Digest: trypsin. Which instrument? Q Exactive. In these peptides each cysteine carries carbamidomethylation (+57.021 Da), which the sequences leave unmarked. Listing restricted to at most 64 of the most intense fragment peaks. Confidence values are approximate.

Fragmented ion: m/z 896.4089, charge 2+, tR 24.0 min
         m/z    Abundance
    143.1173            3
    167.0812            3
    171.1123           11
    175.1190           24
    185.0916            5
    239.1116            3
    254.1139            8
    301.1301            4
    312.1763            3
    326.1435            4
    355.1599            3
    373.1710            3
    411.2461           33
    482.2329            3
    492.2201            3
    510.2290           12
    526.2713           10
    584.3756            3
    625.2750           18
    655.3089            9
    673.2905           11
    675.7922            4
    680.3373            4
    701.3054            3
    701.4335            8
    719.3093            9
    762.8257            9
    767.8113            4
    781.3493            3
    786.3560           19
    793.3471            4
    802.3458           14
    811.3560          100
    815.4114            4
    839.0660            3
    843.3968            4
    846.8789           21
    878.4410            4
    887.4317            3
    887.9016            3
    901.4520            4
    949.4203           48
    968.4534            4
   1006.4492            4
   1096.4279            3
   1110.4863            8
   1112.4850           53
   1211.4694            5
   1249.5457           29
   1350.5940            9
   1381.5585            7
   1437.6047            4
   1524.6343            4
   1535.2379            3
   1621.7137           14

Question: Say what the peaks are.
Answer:
175.12: y1
312.18: y2
411.25: y3
526.27: y4
655.31: y5
786.36: y6
949.42: y7
1112.49: y8
1249.55: y9
625.28: y9++
1350.59: y10
675.79: y10++
1437.60: y11
719.31: y11++
1524.63: y12
762.83: y12++
1621.71: y13
811.36: y13++
846.88: y14++
171.11: b2
680.34: b7
843.40: b8
1006.45: b9
1381.56: b12
802.35: y13-H2O++
143.12: a2
887.90: precursor-NH3++
167.08: internal PS-H2O
185.09: internal PS
239.11: internal TH
301.13: internal HY
326.14: internal STH
373.17: internal PSST
510.23: internal PSSTH
673.29: internal PSSTHY

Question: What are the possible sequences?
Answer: VAPSSTHYYMEDVHR [99%]

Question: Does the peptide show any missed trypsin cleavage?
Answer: Zero missed sites.